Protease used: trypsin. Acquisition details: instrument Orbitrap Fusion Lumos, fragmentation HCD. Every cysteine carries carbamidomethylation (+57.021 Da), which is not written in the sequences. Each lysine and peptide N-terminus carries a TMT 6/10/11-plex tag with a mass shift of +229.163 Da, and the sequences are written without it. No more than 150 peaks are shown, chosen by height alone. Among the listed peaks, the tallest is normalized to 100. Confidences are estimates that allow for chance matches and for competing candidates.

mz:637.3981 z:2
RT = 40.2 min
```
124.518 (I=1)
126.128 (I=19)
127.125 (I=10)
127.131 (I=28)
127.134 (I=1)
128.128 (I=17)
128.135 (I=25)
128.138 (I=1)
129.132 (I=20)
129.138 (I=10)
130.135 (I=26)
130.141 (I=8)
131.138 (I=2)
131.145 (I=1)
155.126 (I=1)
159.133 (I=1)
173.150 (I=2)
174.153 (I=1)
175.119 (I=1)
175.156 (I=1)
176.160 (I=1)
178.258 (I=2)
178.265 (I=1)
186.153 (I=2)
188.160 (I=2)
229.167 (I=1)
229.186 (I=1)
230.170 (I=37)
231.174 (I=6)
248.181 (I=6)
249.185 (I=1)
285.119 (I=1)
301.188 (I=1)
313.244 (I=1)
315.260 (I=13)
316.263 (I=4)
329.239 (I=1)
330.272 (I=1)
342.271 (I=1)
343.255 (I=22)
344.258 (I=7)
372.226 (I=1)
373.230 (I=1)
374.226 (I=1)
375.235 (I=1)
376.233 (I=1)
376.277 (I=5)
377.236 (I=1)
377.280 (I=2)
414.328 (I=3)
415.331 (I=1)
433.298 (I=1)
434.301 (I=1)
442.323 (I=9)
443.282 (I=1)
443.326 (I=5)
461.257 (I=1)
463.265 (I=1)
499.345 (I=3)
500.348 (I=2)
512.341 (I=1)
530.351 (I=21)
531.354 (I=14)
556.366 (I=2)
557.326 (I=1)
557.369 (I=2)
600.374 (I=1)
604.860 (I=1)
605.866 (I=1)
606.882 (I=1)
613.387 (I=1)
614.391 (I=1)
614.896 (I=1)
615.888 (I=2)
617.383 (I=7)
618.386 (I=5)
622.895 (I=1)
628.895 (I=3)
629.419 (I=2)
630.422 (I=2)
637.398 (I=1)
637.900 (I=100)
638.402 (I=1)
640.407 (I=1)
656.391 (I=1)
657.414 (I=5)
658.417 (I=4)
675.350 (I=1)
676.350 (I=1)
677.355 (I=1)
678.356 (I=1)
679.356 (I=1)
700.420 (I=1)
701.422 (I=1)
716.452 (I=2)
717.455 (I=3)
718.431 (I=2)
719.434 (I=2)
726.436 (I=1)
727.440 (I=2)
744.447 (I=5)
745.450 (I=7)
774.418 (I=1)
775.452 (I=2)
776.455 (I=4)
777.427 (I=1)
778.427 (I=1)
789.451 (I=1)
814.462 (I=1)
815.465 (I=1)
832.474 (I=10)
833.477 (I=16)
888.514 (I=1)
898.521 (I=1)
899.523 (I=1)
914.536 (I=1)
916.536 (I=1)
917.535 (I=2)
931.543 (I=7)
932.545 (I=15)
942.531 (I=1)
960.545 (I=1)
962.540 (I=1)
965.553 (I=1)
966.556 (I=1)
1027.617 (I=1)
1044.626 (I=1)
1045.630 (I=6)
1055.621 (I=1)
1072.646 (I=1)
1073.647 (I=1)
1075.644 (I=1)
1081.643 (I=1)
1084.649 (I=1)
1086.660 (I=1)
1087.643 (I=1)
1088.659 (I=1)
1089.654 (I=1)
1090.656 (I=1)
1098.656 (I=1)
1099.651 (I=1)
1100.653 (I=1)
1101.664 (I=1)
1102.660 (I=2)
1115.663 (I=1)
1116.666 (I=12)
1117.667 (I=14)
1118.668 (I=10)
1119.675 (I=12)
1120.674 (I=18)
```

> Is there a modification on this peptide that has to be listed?
No, none to report.

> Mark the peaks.
230.170 cleaved tag
127.131 reporter
130.135 reporter
128.135 reporter
343.255 b1
530.351 y3
129.132 reporter
126.128 reporter
128.128 reporter
531.354 y3 13C
315.260 a1
832.474 y7
127.125 reporter
129.138 reporter
442.323 b2
130.141 reporter
344.258 b1 13C
617.383 y4
931.543 y8
231.174 cleaved tag 13C
618.386 y4 13C
744.447 b6
443.326 b2 13C
376.277 y1
657.414 b5
316.263 a1 13C
414.328 a2
499.345 b3
775.452 y6
556.366 b4
131.138 reporter
716.452 a6
629.419 a5
500.348 b3 13C
718.431 y5
377.280 y1 13C
726.436 b6-H2O
433.298 y2
415.331 a2 13C
434.301 y2 13C
898.521 b8
700.420 y5-H2O
814.462 y7-H2O
127.134 reporter
128.138 reporter
131.145 reporter
637.398 prec++
512.341 y3-H2O

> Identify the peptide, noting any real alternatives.
LVGGTSPGK
Certainty: very high

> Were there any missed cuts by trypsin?
There are none.

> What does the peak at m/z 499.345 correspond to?
m/z 499.345 is b3: the first 3 residues (LVG), charge 1+.

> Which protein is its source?
Succinate--CoA ligase [ADP/GDP-forming] subunit alpha, mitochondrial (Suclg1, A0A8C2LLF2), residues 82 to 90.

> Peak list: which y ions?
y1, y2, y3, y4, y5, y6, y7 and y8.